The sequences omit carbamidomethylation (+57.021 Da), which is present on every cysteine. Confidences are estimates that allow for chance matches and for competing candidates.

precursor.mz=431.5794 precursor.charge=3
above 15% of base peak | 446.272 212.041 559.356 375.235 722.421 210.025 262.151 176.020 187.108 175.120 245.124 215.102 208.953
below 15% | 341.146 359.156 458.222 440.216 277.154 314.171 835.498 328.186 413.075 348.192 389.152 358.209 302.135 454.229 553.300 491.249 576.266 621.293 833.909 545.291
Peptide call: GSVDVLYLALSR (uncertain); else GSVDVIYLALSR (uncertain)
Annotated peaks (top candidate): 175.120 [y1], 262.151 [y2], 375.235 [y3], 446.272 [y4], 559.356 [y5], 722.421 [y6], 835.498 [y7], 359.156 [b4], 458.222 [b5], 245.124 [y2-NH3], 358.209 [y3-NH3], 341.146 [b4-H2O], 440.216 [b5-H2O], 553.300 [b6-H2O], 187.108 [int. SV], 215.102 [int. VD], 277.154 [int. LY], 302.135 [int. SVD], 314.171 [int. VDV], 328.186 [int. DVL], 348.192 [int. YLA], 491.249 [int. DVLY]

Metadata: Sample origin: Salmo salar. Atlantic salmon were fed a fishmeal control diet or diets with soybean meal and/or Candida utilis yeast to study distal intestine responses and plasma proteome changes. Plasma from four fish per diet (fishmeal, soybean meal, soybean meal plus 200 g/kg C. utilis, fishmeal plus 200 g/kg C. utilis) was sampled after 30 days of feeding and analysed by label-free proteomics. Sample conditions: material: blood plasma. Proteolysis was carried out with trypsin. The instrument used was Q Exactive.